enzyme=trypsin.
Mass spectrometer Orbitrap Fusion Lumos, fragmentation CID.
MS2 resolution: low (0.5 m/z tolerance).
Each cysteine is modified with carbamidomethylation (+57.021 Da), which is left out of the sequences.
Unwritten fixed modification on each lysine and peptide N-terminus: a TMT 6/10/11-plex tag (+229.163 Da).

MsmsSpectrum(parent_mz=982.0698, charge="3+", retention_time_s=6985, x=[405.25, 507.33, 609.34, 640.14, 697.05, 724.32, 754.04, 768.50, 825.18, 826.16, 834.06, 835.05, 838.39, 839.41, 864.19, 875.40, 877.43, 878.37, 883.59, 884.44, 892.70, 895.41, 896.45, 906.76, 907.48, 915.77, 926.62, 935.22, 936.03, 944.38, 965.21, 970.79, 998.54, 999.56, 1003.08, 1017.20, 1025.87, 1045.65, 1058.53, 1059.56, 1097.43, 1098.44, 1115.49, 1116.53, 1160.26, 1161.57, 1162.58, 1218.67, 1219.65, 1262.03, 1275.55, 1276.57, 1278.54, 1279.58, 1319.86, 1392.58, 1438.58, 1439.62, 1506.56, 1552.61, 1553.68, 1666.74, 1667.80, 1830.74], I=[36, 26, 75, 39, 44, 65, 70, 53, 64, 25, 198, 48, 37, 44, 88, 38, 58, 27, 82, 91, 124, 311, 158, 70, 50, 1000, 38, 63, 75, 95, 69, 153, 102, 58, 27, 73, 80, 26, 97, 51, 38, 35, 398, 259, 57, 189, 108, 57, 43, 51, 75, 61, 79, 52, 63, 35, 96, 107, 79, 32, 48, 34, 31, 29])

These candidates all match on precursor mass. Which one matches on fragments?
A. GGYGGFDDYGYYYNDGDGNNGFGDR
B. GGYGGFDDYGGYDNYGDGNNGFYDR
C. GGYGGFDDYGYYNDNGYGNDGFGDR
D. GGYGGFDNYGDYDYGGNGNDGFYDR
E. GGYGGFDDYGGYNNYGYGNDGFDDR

The answer is GGYGGFDDYGGYNNYGYGNDGFDDR, option E.

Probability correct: 99%
Fragment ions:
405.25: y3+
609.34: y5+
724.32: y6+
838.39: y7+
895.41: y8+
1058.53: y9+
1115.49: y10+
1278.54: y11+
1392.58: y12+
697.05: y12++
1506.56: y13+
754.04: y13++
864.19: y15++
892.70: y16++
507.33: b3+
768.50: b6+
998.54: b8+
1161.57: b9+
1218.67: b10+
1275.55: b11+
1438.58: b12+
1552.61: b13+
1666.74: b14+
834.06: b14++
915.77: b15++
944.38: b16++
1025.87: b17++
877.43: y8-H2O+
1097.43: y10-H2O+
883.59: b7+ or y16-H2O++
896.45: y8+ isotope
999.56: b8+ isotope
1059.56: y9+ isotope
1116.53: y10+ isotope
1276.57: b11+ isotope
1279.58: y11+ isotope
1439.62: b12+ isotope
1667.80: b14+ isotope